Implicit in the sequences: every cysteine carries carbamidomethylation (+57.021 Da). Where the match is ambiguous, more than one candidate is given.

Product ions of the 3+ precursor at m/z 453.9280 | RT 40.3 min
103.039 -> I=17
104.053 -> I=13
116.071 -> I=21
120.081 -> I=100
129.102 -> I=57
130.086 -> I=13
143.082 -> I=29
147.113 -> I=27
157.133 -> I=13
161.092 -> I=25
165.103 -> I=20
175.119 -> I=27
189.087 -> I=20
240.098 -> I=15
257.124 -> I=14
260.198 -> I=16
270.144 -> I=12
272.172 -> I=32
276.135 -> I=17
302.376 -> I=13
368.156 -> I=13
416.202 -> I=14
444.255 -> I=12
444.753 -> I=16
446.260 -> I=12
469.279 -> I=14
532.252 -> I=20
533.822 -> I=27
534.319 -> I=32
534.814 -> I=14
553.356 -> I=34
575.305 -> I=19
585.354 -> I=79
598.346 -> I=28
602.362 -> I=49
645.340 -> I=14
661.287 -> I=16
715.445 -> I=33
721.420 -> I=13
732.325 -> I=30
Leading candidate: FQQQILAQQKK
ID confidence: almost certain
Other candidates: -
Modifications: none
Elemental formula: C61H102N18O17
Monoisotopic mass: 1358.7670 Da
Precursor mass error: -3.6 ppm
Share of listed intensity explained: 40%
Bonds covered: 5 of 10
Source protein: Serine/threonine-protein kinase TAO3 (TAOK3, Q9H2K8)
Position in protein: 533-543
Protein's organism: Homo sapiens
Residues the ladder does not order: F1-Q2, A7-K10
Peak identities:
mz,ion
120.08,imm F
129.10,y1-H2O
602.36,y5
715.45,y6
534.32,y9-NH3(2+)
598.35,y10-NH3(2+)
147.11,y1
532.25,b4
276.14,b2
645.34,b5
130.09,y1-NH3

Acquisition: The origin of the sample is Homo sapiens. Recorded for this sample: material: cultured breast cancer cells. The digest was prepared with trypsin. Tandem mass spectra were obtained by HCD.